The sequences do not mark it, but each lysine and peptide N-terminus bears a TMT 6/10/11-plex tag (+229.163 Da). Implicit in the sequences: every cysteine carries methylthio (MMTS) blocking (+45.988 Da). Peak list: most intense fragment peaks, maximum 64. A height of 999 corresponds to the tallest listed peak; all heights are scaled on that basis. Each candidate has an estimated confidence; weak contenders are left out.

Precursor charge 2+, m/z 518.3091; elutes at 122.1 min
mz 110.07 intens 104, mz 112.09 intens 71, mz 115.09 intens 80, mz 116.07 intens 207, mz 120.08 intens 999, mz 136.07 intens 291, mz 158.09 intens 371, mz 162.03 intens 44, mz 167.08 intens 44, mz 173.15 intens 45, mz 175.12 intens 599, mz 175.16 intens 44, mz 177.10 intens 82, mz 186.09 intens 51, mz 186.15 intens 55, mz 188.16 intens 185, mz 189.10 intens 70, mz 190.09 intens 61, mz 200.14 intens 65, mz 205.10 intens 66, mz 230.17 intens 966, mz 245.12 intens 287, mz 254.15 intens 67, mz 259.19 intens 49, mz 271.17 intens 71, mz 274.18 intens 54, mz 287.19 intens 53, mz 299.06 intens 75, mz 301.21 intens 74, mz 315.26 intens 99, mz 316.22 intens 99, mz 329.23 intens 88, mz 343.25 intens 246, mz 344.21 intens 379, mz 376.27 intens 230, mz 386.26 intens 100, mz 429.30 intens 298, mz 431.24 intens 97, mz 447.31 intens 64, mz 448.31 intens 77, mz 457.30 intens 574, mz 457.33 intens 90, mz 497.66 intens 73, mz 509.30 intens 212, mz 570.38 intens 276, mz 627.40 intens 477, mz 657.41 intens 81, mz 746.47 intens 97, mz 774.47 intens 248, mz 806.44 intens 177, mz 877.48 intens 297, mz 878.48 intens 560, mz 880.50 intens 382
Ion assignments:
- 112.09: imm R-NH3
- 120.08: imm F
- 158.09: y1-NH3
- 175.12: y1
- 177.10: GF-CO internal
- 205.10: GF internal
- 230.17: whole tag
- 245.12: y2-NH3
- 259.19: a1
- 287.19: b1
- 316.22: a2
- 344.21: b2
- 429.30: a3
- 457.30: b3
- 509.30: precursor-H2O²⁺
- 570.38: b4
- 627.40: b5
- 746.47: a6
- 774.47: b6
Putative peptide: GGLIGFSR
Estimated probability: 0.99
Close rivals: nothing close
Modifications: only the fixed ones; Molecular formula: C44[13C]4H79N12[15N]O12; Calculated monoisotopic mass: 1034.6076 Da; Mass error: -3.8 ppm; Explained intensity: 59%; Bonds covered: 7 of 7; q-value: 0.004; Protein's organism: Rattus norvegicus; Precursor neutral mass: 1034.604 Da

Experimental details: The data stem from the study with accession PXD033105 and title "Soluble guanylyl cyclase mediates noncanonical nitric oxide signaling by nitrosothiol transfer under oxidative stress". Species listed for the study: Mus musculus and Rattus norvegicus. The sample was digested using trypsin. Spectrometer: Q Exactive HF.